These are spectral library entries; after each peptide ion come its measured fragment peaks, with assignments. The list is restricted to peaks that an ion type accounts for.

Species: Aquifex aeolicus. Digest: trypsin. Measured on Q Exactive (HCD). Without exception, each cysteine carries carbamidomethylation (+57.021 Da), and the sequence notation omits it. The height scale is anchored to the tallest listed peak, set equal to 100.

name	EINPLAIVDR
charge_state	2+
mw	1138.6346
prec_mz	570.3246
175.119; 20 [y1]
183.149; 16 [int(PL-CO)]
211.144; 10 [int(PL)]
212.102; 5 [int(NP)]
215.139; 59 [a2]
225.123; 16 [b2-H2O]
243.134; 17 [b2]
282.181; 5 [int(PLA)]
290.145; 5 [y2]
325.187; 4 [int(INP)]
339.166; 21 [b3-H2O]
389.214; 19 [y3]
392.239; 26 [y7++]
396.225; 4 [int(NPLA)]
436.220; 6 [b4-H2O]
449.261; 4 [y8++]
497.285; 11 [y9-NH3++]
502.298; 30 [y4]
549.304; 4 [b5-H2O]
573.336; 57 [y5]
686.420; 20 [y6]
783.472; 100 [y7]
897.515; 46 [y8]
Assignment confidence: very high, 99%